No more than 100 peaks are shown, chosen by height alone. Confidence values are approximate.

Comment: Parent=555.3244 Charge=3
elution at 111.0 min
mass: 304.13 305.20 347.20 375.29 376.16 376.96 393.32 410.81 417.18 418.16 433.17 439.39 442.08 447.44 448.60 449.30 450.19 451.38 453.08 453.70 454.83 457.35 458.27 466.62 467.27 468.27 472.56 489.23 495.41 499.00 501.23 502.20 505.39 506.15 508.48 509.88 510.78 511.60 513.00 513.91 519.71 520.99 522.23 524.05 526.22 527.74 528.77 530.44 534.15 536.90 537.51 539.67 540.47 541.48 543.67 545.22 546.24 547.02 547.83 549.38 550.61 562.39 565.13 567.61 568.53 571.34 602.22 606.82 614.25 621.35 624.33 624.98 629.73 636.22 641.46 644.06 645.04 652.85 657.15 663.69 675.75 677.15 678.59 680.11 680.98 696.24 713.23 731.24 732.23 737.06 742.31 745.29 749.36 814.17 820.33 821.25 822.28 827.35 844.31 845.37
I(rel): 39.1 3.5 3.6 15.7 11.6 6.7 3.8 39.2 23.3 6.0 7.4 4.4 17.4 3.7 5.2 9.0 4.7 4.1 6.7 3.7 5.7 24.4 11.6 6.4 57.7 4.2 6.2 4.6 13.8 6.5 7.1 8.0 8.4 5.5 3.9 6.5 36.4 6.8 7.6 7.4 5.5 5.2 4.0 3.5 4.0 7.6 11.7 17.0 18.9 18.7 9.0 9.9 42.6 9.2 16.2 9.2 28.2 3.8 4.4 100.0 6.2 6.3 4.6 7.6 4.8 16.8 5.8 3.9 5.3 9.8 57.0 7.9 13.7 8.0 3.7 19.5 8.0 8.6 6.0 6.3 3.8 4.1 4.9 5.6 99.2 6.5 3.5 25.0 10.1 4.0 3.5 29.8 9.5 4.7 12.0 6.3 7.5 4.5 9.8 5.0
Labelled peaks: {"304.13": "y2", "410.81": "b6^2", "417.18": "y3", "418.16": "y3 M+1", "467.27": "b7^2", "489.23": "b3", "510.78": "b8^2", "530.44": "y4", "549.38": "p-H2O^3", "624.33": "b10^2", "636.22": "b4", "680.98": "b11^2", "731.24": "y6 or b5-H2O", "745.29": "b12^2", "749.36": "b5", "820.33": "b6", "821.25": "b6 M+1", "844.31": "y7", "845.37": "y7 M+1"}
Interpretation: (+229.16)-TGTFIALSNILER, 0.99
Mass error: +0.4 ppm | Bonds covered: 10 of 12 | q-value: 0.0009 | Source protein: Receptor-type tyrosine-protein phosphatase epsilon (Ptpre, P49446) | Protein positions: 636-648 | Observed mass: 1662.951 Da | Stretches of unproven order: T1-T3

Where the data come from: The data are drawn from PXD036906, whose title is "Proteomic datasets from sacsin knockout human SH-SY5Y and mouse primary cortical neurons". Taxon: Mus musculus. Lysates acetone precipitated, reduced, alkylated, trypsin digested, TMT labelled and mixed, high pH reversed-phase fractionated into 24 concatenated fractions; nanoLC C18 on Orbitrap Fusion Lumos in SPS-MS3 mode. The sample was digested using trypsin. Precursor fragmentation: CID. The fragment scans are low resolution (about ±0.5 m/z).